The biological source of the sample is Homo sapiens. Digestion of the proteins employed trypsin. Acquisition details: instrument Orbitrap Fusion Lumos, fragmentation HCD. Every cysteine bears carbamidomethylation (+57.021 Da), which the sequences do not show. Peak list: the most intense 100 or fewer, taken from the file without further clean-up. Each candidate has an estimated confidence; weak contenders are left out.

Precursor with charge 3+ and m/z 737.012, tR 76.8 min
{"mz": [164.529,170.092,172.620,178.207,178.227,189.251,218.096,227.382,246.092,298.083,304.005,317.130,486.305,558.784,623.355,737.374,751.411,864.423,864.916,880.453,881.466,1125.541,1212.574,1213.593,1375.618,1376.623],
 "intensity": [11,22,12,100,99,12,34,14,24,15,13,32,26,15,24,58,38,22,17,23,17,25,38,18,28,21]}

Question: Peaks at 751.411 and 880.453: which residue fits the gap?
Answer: Between the peaks lies a gap of 129.042, matching glutamate (E), for which the residue mass is 129.043.

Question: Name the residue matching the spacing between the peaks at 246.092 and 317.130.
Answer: Observed difference: 71.038. Matching residue: alanine (A). Residue mass: 71.037.

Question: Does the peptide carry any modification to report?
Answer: Yes, the peptide is modified: a diglycine remnant of ubiquitin on K6.

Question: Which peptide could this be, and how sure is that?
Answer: NMAFQK[GG]YSNMEQSLFTR
Confidence: 99%

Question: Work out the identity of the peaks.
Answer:
1212.574: y10
751.411: y6
218.096: a2
317.130: b3
1125.541: y9
246.092: b2
623.355: y5
880.453: y7
864.423: y13-18^2

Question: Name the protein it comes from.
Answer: RNA helicase aquarius (AQR, O60306), residues 1106 to 1122.

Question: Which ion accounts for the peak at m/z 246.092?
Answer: m/z: 246.092 | Ion: b2 | Description: the first 2 residues (NM), charge 1+

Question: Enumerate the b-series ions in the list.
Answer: b2 and b3.

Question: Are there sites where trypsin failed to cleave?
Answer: None present.